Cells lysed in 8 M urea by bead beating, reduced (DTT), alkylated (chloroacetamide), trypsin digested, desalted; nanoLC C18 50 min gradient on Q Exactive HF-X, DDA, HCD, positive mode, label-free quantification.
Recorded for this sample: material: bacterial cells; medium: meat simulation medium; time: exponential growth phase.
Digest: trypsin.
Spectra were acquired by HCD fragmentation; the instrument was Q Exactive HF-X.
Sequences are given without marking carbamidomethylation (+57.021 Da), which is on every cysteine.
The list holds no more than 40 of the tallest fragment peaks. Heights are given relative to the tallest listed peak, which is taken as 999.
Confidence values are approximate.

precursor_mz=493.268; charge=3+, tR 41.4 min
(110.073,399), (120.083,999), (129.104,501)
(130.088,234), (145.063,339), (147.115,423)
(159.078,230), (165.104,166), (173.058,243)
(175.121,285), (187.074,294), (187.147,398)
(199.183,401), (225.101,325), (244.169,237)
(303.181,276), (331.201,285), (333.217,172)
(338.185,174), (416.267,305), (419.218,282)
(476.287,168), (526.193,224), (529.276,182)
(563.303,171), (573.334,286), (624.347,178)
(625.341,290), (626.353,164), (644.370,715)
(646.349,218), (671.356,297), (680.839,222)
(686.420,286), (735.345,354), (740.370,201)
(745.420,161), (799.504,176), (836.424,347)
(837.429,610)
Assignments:
175.121: y1
303.181: y2
416.267: y3
563.303: y4
626.353: b6-H2O
644.370: b6
671.356: y6-CH4SO
Proposed peptides:
#1 KLSISDVGDM[Oxidation]IQR: confident, 99%
PTMs: oxidation on M10
Monoisotopic mass: 1476.7606 Da
Matched intensity: 18%
Measured neutral mass: 1476.782 Da
Order not fixed by the main ion series: K1-D6, V7-D9